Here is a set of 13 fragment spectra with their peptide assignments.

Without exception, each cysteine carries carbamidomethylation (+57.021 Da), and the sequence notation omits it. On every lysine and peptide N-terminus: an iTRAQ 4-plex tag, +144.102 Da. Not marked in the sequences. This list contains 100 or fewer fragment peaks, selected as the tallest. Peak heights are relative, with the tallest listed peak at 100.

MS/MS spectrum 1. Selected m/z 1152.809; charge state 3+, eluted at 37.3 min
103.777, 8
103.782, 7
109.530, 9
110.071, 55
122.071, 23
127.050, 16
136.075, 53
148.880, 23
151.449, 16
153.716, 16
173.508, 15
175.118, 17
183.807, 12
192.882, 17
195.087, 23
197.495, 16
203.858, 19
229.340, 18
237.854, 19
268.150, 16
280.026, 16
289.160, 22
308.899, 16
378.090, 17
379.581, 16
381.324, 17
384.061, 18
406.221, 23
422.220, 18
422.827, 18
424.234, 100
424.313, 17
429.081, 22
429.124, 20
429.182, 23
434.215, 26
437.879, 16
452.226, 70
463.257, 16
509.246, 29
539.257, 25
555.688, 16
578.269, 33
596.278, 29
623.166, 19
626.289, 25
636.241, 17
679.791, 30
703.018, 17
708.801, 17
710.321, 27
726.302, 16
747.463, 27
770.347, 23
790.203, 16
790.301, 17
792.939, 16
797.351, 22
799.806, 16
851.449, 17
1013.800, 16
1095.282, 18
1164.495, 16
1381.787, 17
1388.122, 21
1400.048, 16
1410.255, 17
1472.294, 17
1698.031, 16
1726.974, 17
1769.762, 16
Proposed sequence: GSYGSGGSSYGSGGGSYGSGGGGGGHGSYGSGSSSGGYR, 0.90
Explained intensity: 39%
Protein match: Keratin, type II cytoskeletal 1 (KRT1, P04264)
Residues: 550-588
Fragment assignments: a3 at 424.234, b3 at 452.226, Imm-H at 110.071, Imm-Y at 136.075, b5-H2O at 578.269, y14++ at 679.791, b5 at 596.278, b4 at 509.246, b7 at 710.321, b3-H2O at 434.215, y6 at 626.289, y5 at 539.257, y8 at 770.347, b8 at 797.351, b2 at 289.160, y1 at 175.118, y12 at 1164.495

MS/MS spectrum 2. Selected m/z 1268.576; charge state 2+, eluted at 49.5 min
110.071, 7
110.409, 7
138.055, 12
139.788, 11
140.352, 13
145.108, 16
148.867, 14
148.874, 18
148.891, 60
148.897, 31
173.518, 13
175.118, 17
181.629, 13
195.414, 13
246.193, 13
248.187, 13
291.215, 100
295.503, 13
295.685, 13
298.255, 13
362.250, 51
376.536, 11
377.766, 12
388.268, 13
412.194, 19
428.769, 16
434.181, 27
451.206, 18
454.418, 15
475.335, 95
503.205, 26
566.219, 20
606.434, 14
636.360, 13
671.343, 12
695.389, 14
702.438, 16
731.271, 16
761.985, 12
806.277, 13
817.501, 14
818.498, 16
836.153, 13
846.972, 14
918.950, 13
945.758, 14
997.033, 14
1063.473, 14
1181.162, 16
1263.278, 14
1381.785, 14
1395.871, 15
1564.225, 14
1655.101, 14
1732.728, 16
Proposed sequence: ECCHGDLLECADDRADLAK, 0.90
Explained intensity: 33%
Fragment assignments: y1 at 291.215, y3 at 475.335, y2 at 362.250, b2 at 434.181, a3 at 566.219, whole tag at 145.108, b4 at 731.271, y6 at 817.501, Imm-H at 110.071

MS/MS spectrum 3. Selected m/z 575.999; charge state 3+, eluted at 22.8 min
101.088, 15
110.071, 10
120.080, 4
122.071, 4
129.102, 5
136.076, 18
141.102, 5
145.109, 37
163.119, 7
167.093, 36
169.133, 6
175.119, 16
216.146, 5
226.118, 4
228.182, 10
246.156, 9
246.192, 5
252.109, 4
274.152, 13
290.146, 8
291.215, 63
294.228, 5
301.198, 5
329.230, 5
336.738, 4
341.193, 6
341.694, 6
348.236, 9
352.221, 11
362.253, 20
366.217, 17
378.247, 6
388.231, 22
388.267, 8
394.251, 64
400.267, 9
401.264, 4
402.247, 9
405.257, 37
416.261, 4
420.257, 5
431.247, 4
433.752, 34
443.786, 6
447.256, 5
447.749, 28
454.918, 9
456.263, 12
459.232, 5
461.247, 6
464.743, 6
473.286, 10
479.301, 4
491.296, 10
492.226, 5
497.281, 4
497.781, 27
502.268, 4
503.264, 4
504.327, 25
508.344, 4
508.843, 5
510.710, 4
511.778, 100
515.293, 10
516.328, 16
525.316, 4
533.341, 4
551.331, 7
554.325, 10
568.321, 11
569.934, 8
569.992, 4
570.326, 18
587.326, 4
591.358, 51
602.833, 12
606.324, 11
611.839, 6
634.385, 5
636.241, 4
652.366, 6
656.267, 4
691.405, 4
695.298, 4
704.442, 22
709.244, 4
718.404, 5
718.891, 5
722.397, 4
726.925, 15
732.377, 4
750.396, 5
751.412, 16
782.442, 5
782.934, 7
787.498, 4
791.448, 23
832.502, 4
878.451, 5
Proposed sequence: KVVGDVAYDEAK, 0.99
Explained intensity: 23%
Protein match: C-1-tetrahydrofolate synthase, cytoplasmic (MTHFD1, P11586)
Residues: 251-262
Fragment assignments: b5++ at 394.251, y1 at 291.215, whole tag at 145.109, y2 at 362.253, precursor-NH3+++ at 570.326, Imm-Y at 136.076, y4 at 606.324, y3-H2O at 473.286, y3 at 491.296, b6++ at 443.786, y7-H2O++ at 461.247, b5 at 787.498, precursor-H2O+++ at 569.992, b4++ at 336.738, b7++ at 479.301

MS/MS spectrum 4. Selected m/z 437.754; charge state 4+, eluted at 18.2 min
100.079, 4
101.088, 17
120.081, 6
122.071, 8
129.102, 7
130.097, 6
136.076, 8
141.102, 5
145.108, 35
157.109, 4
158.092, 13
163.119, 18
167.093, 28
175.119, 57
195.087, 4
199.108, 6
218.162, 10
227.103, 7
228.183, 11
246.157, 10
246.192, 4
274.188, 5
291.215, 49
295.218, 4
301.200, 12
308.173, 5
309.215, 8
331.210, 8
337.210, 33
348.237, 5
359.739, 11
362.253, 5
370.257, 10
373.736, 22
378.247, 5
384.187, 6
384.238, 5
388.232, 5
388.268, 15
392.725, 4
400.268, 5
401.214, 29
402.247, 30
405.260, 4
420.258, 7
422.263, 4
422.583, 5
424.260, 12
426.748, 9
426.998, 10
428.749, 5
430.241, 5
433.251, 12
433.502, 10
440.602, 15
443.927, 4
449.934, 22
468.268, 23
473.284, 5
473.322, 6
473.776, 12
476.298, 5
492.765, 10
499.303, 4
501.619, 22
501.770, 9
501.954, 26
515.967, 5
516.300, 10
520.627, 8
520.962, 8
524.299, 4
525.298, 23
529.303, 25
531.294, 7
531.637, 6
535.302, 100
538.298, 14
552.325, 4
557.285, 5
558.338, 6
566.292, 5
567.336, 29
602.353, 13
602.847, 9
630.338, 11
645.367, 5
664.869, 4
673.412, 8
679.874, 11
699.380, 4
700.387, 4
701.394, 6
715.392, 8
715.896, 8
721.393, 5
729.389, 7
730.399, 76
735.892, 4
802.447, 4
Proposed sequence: TVKEEAEKPER, 0.98
Explained intensity: 34%
Protein match: Glucosidase 2 subunit beta (PRKCSH, P14314)
Residues: 178-188
Fragment assignments: y1 at 175.119, whole tag at 145.108, y4++ at 337.210, y3 at 401.214, y10+++ isotope at 501.954, b10+++ at 525.298, b4++ at 373.736, y10+++ at 501.619, b8+++ at 449.934, b7++ at 538.298, y1-NH3 at 158.092, precursor-H2O++++ at 433.251, b6++ at 473.776, precursor-H2O++++ isotope at 433.502, a1 at 218.162, y7-H2O++ at 492.765, b1 at 246.157, y7++ at 501.770, b3++ at 309.215, y4 at 673.412, y3-NH3 at 384.187, int AEK at 473.284, y8++ at 566.292, y8-H2O++ at 557.285, y5-H2O++ at 392.725, y1-H2O at 157.109, int EKP at 499.303, y5 at 802.447

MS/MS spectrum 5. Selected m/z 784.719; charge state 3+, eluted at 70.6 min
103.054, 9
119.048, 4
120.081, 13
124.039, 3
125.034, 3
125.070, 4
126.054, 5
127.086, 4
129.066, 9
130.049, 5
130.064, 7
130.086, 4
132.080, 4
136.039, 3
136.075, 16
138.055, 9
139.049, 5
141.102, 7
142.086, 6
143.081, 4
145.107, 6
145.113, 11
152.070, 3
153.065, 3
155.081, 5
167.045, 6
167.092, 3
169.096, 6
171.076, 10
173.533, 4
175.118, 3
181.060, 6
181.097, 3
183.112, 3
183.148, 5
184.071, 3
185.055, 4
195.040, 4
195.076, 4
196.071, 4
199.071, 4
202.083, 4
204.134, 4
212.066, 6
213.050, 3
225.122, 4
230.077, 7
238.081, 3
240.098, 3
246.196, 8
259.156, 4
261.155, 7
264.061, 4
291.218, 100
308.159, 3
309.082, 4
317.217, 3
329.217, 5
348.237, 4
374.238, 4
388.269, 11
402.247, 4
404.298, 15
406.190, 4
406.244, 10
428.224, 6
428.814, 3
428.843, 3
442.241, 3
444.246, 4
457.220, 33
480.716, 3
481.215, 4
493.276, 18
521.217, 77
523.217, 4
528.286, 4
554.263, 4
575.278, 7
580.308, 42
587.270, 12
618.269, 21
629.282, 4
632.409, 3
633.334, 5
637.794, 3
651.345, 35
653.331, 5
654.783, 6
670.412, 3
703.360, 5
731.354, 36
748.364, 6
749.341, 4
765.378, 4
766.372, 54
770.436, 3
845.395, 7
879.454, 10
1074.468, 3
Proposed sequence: NM[+15.9949]DPLNDNVTSLLNASSDK, 0.99
Explained intensity: 48%
Protein match: Myosin-11 (MYH11, P35749)
Residues: 595-613
Fragment assignments: y1 at 291.218, b3 at 521.217, y4 at 580.308, b5 at 731.354, y5 at 651.345, b3-CH4SO at 457.220, b4 at 618.269, y3 at 493.276, y2 at 406.244, b6 at 845.395, int ND at 230.077, y6-NH3 at 748.364, int PLNDNV at 653.331, y5-H2O at 633.334, a5 at 703.360, b1 at 259.156, b2 at 406.190, int ND-CO at 202.083, int PLNDN at 554.263, b8 at 1074.468

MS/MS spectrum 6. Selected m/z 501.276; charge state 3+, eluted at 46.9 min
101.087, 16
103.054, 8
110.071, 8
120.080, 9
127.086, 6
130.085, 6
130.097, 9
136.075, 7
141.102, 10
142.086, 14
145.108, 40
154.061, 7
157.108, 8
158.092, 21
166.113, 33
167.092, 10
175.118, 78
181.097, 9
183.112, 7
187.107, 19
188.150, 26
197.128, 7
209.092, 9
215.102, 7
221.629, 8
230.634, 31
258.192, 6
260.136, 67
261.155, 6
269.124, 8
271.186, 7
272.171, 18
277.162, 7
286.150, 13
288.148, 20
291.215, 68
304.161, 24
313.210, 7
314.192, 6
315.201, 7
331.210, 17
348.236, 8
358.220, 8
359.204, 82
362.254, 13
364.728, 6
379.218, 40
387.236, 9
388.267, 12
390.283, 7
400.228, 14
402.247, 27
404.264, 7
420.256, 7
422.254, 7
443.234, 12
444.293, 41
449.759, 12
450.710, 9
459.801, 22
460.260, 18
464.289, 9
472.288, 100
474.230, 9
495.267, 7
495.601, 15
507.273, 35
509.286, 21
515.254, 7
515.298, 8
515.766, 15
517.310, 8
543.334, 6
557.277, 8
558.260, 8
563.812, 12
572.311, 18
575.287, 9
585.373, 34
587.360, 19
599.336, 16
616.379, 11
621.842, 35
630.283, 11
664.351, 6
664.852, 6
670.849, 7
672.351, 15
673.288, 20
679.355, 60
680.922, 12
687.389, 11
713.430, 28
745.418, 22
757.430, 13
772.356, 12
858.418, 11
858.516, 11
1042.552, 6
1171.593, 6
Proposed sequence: DVLLQVDDERR, 0.99
Explained intensity: 51%
Protein match: Myosin-9 (MYH9, P35579)
Residues: 1846-1856
Fragment assignments: b3 at 472.288, b2 at 359.204, y1 at 175.118, b1 at 260.136, a3 at 444.293, whole tag at 145.108, y10++ at 621.842, b4 at 585.373, y2++ at 166.113, y3++ at 230.634, b5 at 713.430, y1-NH3 at 158.092, y5-NH3 at 673.288, y4++ at 288.148, int VD-CO at 187.107, y3 at 460.260, y9++ at 572.311, a2 at 331.210, y8++ at 515.766, precursor-NH3+++ at 495.601, int ER at 286.150, y6-NH3 at 772.356, y3-NH3 at 443.234, y7-NH3++ at 450.710, y4 at 575.287, y1-H2O at 157.108, y3-H2O++ at 221.629, y4-H2O at 557.277, y4-NH3 at 558.260, y2-H2O at 313.210, int VD at 215.102, precursor-H2O+++ at 495.267, b10++ isotope at 664.852, y2-NH3 at 314.192, b9 at 1171.593, b8 at 1042.552, b10++ at 664.351

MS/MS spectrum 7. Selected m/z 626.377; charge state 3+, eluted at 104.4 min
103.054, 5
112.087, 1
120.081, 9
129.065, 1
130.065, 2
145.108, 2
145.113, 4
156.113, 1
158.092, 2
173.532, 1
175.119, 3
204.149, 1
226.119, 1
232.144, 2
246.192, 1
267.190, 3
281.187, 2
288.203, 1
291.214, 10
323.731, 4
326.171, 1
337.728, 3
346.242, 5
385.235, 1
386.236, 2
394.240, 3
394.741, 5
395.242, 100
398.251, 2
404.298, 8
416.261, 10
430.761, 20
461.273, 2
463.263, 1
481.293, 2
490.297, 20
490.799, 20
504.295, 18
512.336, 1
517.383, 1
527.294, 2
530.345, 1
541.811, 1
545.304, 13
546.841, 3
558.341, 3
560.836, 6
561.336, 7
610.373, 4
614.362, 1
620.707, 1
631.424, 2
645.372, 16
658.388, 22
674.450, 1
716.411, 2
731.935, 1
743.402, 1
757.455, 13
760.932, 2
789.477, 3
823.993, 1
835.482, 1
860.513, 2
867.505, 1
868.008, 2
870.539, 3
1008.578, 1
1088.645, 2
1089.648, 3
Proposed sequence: SGKLDAFLVLEQLR, 0.99
Explained intensity: 64%
Protein match: Myosin-11 (MYH11, P35749)
Residues: 687-700
Fragment assignments: b5++ at 395.242, y5 at 658.388, b6++ at 430.761, b7++ at 504.295, y6 at 757.455, y4 at 545.304, y3 at 416.261, Imm-F at 120.081, b8++ isotope at 561.336, b8++ at 560.836, b9++ at 610.373, b5 at 789.477, y1 at 175.119, b4++ at 337.728, int GKLD at 558.341, y9 isotope at 1089.648, y7 at 870.539, y3-H2O at 398.251, b3++ at 281.187, y9 at 1088.645, b5-H2O++ at 386.236, y1-NH3 at 158.092, b6 at 860.513, y4-H2O at 527.294, b1 at 232.144, a1 at 204.149, precursor-NH3+++ at 620.707, y2 at 288.203, b4 at 674.450, Imm-R-NH3 at 112.087

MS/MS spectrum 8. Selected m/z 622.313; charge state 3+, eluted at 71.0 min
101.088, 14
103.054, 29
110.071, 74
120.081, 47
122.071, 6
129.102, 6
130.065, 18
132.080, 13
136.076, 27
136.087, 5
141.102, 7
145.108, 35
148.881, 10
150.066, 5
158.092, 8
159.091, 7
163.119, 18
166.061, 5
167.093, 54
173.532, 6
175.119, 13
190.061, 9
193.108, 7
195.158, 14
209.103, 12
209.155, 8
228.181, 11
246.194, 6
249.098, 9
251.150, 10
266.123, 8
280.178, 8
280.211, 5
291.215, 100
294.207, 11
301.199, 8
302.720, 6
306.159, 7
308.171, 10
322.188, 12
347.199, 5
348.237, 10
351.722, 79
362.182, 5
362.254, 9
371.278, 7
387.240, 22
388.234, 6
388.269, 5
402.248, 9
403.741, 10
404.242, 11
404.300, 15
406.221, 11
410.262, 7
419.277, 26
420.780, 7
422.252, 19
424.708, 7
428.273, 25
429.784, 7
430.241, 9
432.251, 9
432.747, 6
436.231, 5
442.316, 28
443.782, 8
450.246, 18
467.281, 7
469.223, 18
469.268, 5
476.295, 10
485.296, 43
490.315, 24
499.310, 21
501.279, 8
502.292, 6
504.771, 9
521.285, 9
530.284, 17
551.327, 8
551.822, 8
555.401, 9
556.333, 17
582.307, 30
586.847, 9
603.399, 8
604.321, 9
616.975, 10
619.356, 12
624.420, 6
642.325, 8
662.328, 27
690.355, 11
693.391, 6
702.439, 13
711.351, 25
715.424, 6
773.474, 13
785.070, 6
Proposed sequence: ILALCMGNHELYMR, 0.99
Explained intensity: 21%
Fragment assignments: Imm-H at 110.071, whole tag at 145.108, y4 at 582.307, b3 at 442.316, Imm-Y at 136.076, y5 at 711.351, y3 at 469.223, y1 at 175.119, b11-NH3++ at 690.355, b4 at 555.401, b10++ at 642.325, y1-NH3 at 158.092, y6++ at 424.708, y2 at 306.159, b2 at 371.278, b5 at 715.424

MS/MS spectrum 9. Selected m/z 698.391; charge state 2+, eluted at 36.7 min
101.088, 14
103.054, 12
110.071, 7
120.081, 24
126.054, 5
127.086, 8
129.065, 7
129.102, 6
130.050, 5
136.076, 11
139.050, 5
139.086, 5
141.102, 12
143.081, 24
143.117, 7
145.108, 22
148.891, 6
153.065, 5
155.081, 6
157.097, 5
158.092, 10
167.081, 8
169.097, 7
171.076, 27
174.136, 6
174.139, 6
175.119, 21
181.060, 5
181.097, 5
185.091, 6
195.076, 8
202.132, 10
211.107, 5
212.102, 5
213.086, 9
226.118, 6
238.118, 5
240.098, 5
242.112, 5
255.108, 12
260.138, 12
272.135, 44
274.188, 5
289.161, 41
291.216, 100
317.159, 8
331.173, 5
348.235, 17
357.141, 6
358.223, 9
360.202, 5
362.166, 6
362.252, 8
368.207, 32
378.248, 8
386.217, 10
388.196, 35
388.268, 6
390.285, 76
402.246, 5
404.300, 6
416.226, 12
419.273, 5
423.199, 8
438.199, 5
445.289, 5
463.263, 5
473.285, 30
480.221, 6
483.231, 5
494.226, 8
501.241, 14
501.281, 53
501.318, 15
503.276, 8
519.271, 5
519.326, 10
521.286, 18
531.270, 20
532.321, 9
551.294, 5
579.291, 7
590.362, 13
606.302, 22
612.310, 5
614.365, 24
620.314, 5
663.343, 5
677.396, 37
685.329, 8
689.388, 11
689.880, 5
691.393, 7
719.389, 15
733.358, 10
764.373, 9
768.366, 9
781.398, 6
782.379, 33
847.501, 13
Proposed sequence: GPSYGLSAEVK, 0.99
Explained intensity: 35%
Fragment assignments: y1 at 291.216, y2 at 390.285, y5 at 677.396, b3-H2O at 368.207, whole tag at 145.108, b5 at 606.302, b4-H2O at 531.270, b6 at 719.389, y3-H2O at 501.318, y4 at 590.362, y7 at 847.501, precursor-H2O++ at 689.388, Imm-Y at 136.076, b1 at 202.132, y3 at 519.326, b3 at 386.217, a3 at 358.223, a6 at 691.393, a1 at 174.136, precursor-NH3++ at 689.880, y1-NH3 at 274.188

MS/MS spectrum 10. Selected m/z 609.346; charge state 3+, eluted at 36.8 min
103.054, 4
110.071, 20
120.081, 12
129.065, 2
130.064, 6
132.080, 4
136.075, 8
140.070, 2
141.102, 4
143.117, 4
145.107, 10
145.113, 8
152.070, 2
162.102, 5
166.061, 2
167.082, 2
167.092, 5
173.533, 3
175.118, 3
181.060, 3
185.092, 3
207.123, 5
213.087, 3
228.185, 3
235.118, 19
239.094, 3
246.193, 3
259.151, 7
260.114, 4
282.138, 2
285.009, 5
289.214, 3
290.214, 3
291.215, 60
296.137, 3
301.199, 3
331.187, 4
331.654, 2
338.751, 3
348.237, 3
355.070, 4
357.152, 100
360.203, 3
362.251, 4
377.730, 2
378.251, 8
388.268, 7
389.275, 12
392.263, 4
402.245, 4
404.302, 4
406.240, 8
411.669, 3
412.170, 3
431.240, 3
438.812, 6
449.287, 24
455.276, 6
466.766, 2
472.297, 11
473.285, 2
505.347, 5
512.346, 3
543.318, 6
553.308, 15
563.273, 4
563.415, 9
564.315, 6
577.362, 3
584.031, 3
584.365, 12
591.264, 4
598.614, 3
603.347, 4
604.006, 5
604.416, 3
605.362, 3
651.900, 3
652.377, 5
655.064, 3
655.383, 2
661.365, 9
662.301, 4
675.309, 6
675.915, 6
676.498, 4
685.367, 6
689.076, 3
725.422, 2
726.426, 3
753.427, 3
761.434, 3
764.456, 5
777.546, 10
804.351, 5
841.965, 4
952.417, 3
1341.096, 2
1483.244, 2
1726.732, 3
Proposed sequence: TNAENEFVTIKK, 0.99
Explained intensity: 20%
Protein match: Keratin, type II cytoskeletal 1 (KRT1, P04264)
Residues: 278-289
Fragment assignments: y1 at 291.215, Imm-F at 120.081, y4++ at 389.275, y4 at 777.546, y2 at 563.415, y5++ at 438.812, y3 at 676.498, precursor-H2O+++ at 603.347, y3++ at 338.751, b3 at 431.240, y6++ at 512.346, b2 at 360.203, y10-NH3++ at 725.422

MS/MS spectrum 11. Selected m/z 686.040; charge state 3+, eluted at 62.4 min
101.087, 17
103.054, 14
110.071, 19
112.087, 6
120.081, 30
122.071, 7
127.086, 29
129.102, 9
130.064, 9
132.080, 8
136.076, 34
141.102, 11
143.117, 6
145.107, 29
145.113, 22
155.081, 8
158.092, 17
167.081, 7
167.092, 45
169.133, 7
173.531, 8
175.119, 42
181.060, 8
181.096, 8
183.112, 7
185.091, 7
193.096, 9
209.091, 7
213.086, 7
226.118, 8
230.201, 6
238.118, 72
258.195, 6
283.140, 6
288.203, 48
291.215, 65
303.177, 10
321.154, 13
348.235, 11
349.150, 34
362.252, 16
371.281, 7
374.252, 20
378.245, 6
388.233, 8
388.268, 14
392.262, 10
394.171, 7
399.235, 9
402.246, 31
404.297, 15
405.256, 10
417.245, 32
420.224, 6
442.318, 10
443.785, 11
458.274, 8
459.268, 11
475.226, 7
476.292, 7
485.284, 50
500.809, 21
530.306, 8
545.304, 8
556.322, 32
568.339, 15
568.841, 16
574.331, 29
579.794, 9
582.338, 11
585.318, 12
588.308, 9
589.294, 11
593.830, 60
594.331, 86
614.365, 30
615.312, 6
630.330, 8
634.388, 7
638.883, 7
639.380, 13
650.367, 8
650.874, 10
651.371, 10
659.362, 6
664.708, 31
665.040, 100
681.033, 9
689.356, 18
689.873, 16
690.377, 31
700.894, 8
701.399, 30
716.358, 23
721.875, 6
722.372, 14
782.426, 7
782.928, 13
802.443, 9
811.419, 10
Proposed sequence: ILAGDKNYITM[+15.9949]DELR, 0.99
Explained intensity: 22%
Protein match: Alpha-actinin-1 (ACTN1, P12814)
Residues: 835-849
Fragment assignments: y2 at 288.203, y1 at 175.119, Imm-Y at 136.076, y3 at 417.245, precursor-CH4SO+++ at 664.708, b5 at 614.365, y6-CH4SO at 716.358, b7++ at 500.809, y1-NH3 at 158.092, y10-CH4SO++ at 689.873, b8++ at 582.338, b6++ at 443.785, b12-H2O++ at 811.419, b3 at 442.318, y3-H2O at 399.235, b9++ at 638.883, b2 at 371.281, y5-CH4SO at 615.312, Imm-R-NH3 at 112.087, y10++ at 721.875, a1 at 230.201, b1 at 258.195

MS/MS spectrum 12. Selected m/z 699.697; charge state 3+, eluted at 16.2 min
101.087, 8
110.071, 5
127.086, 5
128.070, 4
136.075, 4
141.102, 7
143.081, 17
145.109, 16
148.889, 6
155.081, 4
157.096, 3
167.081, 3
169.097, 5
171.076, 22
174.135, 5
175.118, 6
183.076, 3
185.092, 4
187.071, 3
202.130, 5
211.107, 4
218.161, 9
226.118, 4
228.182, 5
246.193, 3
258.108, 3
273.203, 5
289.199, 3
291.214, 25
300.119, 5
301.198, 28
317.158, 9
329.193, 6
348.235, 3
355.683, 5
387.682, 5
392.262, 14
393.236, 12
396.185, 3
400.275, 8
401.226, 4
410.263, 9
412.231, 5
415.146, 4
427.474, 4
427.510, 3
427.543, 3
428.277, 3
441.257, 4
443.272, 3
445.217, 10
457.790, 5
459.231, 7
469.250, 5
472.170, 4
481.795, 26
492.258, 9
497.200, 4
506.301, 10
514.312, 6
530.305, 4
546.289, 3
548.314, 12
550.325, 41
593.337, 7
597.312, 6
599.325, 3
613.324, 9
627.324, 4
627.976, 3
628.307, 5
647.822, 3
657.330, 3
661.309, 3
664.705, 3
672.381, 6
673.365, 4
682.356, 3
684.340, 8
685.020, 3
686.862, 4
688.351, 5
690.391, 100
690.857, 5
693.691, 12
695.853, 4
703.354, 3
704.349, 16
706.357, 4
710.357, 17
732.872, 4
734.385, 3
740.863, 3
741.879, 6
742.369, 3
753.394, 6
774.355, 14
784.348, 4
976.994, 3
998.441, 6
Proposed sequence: TYTCNVDHKPSNTK, 0.99
Explained intensity: 41%
Fragment assignments: y5 at 690.391, y7++ at 550.325, y6++ at 481.795, y1 at 291.214, whole tag at 145.109, b9++ at 704.349, y2 at 392.262, precursor-H2O+++ at 693.691, y3 at 506.301, b3-H2O at 492.258, a1 at 218.161, y4 at 593.337, b7 at 998.441, y5-H2O at 672.381, y1-H2O at 273.203, Imm-H at 110.071, b5 at 784.348, y5-NH3 at 673.365, Imm-Y at 136.075, y8-NH3++ at 599.325

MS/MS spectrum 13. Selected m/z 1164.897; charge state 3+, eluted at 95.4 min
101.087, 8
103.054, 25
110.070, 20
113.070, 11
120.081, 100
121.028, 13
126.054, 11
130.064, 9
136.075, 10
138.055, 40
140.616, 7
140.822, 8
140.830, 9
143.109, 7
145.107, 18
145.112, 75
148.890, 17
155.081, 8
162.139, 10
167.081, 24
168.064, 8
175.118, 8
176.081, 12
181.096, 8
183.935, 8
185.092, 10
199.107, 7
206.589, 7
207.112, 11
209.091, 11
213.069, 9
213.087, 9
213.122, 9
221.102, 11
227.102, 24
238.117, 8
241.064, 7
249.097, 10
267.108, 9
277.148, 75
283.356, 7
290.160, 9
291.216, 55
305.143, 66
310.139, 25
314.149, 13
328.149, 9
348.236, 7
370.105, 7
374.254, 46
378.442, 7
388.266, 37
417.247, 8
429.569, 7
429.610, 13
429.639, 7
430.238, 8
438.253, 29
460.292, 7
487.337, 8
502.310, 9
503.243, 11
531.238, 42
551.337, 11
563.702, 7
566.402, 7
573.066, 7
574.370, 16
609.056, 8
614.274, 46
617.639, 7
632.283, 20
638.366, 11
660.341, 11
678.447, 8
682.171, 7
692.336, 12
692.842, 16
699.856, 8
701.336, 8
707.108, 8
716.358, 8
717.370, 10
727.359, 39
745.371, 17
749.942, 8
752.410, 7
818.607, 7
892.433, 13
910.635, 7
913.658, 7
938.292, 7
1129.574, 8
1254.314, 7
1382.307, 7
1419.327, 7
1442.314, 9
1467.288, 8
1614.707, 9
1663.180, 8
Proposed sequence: CPETLFQPSFIGMESAGIHETTYNSIM[+15.9949]K, 0.90
Explained intensity: 44%
Fragment assignments: Imm-F at 120.081, a1 at 277.148, b1 at 305.143, y1 at 291.216, y2-CH4SO at 374.254, b4-H2O at 614.274, b3 at 531.238, b5-H2O at 727.359, y2 at 438.253, Imm-H at 110.070, b4 at 632.283, b5 at 745.371, y4-CH4SO at 574.370, y10++ isotope at 692.842, b6 at 892.433, y10++ at 692.336, a3 at 503.243, y4 at 638.366, y3 at 551.337, y10-CH4SO++ at 660.341, Imm-Y at 136.075, y3-CH4SO at 487.337, y5 at 752.410

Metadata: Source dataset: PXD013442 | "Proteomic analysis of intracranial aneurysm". Sample origin: Homo sapiens. The study examines the proteomic basis of intracranial aneurysm formation, rupture and subsequent cerebral vasospasm. Pooled brain vessel tissue and serum from three patient subgroups with intracranial aneurysm and a control group without cerebrovascular disorder were compared by iTRAQ labelling, with each run holding all four groups. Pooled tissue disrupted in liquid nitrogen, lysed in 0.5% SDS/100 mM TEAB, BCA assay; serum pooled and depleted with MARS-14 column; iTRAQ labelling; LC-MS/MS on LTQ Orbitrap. Experimental condition: material: brain vessel tissue; groups in itraq mix: control and three intracranial aneurysm subgroups (pooled). Digestion was done with trypsin. Measured on LTQ Orbitrap (HCD).